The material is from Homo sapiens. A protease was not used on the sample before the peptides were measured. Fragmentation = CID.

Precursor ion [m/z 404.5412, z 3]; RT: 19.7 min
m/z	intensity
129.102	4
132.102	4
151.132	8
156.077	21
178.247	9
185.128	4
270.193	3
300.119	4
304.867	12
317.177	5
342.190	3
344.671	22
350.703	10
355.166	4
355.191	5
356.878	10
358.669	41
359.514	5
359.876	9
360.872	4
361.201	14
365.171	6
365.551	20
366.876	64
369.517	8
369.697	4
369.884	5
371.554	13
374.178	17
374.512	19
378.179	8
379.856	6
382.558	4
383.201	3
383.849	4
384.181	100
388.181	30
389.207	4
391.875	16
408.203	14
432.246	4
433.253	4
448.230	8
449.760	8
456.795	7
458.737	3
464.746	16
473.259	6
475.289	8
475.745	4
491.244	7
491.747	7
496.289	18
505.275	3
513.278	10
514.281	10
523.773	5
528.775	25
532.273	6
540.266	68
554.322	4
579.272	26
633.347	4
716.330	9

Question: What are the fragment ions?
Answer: y1 = 156.077; y4 = 496.289; y5 = 633.347; y5(2+) = 317.177; b3 = 448.230; b4 = 579.272; b5 = 716.330; b5(2+) = 358.669; b6(2+) = 408.203; b7(2+) = 464.746; b8(2+) = 528.775

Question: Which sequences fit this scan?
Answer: RQYMHVLQH (prob. 0.99)

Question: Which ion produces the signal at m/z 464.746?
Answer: m/z 464.746, ion b7(2+), the first 7 residues (RQYMHVL), charge 2+.